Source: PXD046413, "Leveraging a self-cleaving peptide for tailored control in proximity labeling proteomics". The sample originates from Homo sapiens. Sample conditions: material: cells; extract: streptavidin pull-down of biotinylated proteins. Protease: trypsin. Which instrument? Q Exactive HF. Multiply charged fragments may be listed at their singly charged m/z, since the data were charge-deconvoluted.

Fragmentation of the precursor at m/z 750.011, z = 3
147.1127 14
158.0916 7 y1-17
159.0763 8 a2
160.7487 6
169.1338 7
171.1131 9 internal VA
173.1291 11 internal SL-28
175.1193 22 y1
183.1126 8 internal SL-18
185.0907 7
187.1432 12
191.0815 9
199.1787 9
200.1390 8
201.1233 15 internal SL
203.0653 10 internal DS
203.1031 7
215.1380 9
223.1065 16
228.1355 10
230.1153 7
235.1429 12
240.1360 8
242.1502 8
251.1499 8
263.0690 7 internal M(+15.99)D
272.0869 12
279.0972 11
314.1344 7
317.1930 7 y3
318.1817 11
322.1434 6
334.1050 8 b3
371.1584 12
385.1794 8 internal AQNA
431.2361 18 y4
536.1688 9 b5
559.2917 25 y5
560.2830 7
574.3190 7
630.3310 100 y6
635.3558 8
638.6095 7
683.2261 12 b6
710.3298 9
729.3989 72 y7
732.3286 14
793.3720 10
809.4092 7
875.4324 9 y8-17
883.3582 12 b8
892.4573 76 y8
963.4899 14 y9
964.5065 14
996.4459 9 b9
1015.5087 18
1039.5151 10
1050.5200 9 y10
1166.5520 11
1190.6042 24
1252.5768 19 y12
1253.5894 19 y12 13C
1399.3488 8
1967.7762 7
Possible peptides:
- GEM(+15.99)DSFSLISDSAYVAQNAAR	99%
Modifications: oxidation on M3
Theoretical neutral mass: 2247.0114 Da
Matched intensity: 58%
Bonds covered: 14 of 20
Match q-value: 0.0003
Protein: Activating signal cointegrator 1 complex subunit 3 (ASCC3, Q8N3C0)
Protein's organism: Homo sapiens